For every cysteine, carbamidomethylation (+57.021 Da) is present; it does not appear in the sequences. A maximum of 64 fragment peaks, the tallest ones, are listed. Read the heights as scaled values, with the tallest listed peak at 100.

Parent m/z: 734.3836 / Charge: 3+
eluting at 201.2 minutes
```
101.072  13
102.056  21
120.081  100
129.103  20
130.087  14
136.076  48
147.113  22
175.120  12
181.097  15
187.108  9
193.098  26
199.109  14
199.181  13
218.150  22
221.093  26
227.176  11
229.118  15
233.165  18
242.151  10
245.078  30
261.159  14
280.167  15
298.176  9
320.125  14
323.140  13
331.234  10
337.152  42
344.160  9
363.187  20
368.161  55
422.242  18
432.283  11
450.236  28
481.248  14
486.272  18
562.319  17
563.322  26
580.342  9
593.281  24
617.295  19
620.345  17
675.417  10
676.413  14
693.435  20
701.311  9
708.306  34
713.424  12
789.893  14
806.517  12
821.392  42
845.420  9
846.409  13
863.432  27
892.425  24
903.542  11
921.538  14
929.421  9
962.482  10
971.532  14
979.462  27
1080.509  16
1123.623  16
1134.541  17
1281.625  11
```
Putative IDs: {"QPQILLLDEATSALDTESEK": "confident"}
Modifications: none
Calculated monoisotopic mass: 2200.1111 Da
Explained intensity: 36%
Backbone bonds with an ion: 12 of 19
Protein match: Phosphatidylcholine translocator ABCB4 (ABCB4, P21439)
Organism: Homo sapiens
Neutral mass: 2200.129 Da
Assigned peaks:
m/z 147.113: y1
m/z 363.187: y3
m/z 593.281: y5
m/z 708.306: y6
m/z 821.392: y7
m/z 892.425: y8
m/z 979.462: y9
m/z 1080.509: y10
m/z 580.342: b5
m/z 693.435: b6
m/z 806.517: b7
m/z 921.538: b8
m/z 129.103: y1-H2O
m/z 130.087: y1-NH3
m/z 337.152: b3-NH3
m/z 450.236: b4-NH3
m/z 563.322: b5-NH3
m/z 675.417: b6-H2O
m/z 903.542: b8-H2O
m/z 101.072: a1
m/z 102.056: E immonium

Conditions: The material is from Homo sapiens. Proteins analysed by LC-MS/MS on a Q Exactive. Sample conditions: method: Q Exactive, LC-MS/MS. Cleavage enzyme: trypsin. Fragmentation technique: HCD.